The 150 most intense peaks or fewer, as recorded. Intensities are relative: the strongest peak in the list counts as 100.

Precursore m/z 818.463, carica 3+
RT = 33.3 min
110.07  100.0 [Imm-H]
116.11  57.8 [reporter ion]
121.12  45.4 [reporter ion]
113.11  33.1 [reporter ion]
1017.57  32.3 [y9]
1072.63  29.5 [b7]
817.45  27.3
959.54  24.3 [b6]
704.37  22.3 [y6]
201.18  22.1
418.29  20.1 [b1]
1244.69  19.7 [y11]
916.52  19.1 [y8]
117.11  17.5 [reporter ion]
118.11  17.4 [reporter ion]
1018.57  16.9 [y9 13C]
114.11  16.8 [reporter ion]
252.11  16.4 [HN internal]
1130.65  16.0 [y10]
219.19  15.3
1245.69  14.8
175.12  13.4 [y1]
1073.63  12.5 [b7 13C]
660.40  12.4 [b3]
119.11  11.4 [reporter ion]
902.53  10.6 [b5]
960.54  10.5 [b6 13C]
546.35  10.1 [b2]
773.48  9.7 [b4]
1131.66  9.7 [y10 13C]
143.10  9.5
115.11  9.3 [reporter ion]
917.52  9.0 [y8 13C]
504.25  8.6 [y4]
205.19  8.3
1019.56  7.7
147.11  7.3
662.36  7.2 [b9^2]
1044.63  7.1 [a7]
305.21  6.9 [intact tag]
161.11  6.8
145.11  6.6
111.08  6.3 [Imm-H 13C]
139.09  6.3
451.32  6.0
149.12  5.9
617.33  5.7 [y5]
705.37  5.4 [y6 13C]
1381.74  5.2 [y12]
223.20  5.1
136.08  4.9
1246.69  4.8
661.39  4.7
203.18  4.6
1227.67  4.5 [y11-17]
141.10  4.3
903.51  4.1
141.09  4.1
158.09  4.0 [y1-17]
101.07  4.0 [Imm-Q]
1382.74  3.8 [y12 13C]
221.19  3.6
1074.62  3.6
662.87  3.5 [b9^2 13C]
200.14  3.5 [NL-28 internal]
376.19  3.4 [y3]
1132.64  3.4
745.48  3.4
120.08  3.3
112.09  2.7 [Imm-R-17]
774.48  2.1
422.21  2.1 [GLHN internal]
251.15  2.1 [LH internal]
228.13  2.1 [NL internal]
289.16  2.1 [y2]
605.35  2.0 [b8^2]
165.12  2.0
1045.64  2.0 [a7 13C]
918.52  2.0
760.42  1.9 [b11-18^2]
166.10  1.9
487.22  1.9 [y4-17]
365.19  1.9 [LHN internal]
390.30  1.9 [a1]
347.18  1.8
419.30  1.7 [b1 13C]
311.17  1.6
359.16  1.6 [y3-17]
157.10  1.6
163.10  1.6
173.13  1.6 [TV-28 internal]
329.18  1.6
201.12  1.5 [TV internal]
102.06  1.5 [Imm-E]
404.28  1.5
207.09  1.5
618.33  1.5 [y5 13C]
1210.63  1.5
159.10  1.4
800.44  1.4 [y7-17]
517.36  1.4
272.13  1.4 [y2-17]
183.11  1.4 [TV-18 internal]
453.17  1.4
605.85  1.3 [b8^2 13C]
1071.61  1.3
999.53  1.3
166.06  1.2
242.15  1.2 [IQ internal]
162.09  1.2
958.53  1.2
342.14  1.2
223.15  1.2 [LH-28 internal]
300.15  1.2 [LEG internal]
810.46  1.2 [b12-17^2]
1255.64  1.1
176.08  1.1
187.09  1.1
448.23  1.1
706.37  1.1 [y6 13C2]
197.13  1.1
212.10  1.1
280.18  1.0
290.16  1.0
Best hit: (itraq8)-LQNLEGLHNLTVLSIQSNR
Posterior probability: 0.99
Alternative assignments: none
Modifications: an iTRAQ 8-plex tag on the N-terminus; Formula: C99[13C]7H181N32[15N]O33; Cleavages seen: 17 of 18; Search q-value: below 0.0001; Protein: Protein phosphatase 1 regulatory subunit 7 (A0A3Q1GTM3); Taxon: Acanthochromis polyacanthus; Precursor neutral mass: 2452.367 Da; Order not fixed by the main ion series: V12-L13

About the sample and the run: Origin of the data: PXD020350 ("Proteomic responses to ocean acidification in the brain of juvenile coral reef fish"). The material is from Acanthochromis polyacanthus. Whole brain proteins from AllPrep flow-through, acetone precipitated, urea lysis, trypsin digestion, Sep-Pak desalting, iTRAQ 8-plex labelling of pooled samples, SCX fractionation into 15 fractions, nanoLC-MS/MS on Q Exactive HF, positive mode, top-10 HCD, three technical replicates. Conditions of this sample: material: whole brain; time: juvenile, 5 weeks old; extract: protein, tryptic peptides, SCX fractionated; mixed channels: control and elevated CO2 (short-term, long-term, inter-generational) for sensitive and tolerant parental phenotypes. The sample was digested using trypsin. MS used: Q Exactive HF.